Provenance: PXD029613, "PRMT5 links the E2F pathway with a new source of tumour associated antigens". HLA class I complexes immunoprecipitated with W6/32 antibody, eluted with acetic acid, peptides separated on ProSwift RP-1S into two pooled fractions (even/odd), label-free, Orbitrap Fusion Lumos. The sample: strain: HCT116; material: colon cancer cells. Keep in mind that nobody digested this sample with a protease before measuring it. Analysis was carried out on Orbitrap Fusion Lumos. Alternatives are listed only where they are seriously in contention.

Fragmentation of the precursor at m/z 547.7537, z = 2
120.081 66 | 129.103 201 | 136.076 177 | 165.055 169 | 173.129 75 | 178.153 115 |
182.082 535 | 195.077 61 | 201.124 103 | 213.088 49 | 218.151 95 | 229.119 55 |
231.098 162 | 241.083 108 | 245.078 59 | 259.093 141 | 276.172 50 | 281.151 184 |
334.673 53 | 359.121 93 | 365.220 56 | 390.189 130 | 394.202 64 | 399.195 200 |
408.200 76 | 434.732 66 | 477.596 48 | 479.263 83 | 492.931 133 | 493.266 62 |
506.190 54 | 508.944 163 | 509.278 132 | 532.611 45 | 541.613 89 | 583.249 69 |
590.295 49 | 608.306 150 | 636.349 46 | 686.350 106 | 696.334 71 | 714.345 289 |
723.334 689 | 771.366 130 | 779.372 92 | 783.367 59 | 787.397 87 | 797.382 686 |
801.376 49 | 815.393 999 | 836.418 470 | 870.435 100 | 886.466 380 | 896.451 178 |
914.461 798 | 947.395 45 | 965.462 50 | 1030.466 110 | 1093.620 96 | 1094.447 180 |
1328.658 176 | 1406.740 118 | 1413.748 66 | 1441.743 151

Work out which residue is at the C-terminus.
Alanine, i.e. A.

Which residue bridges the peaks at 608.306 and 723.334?
gap=115.028; residue=aspartate (D); residue mass=115.027

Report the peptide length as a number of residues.
The peptide has 9 residues.

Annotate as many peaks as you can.
218.151 → y2 +KA
365.220 → y3 +F
479.263 → y4 +N
608.306 → y5 +E
723.334 → y6 +D
836.418 → y7 +I
965.462 → y8 +E
259.093 → b2 +EE
201.124 → y2-17
590.295 → y5-18
241.083 → b2-18
231.098 → a2
359.121 → internal-DEN
506.190 → internal-DENF
120.081 → immonium F

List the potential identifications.
  EEIDENFKA - 0.99

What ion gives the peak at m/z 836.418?
Assignment for m/z 836.418: y7, i.e. the last 7 residues (IDENFKA), charge 1+.

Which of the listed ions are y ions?
y2, y3, y4, y5, y6, y7 and y8.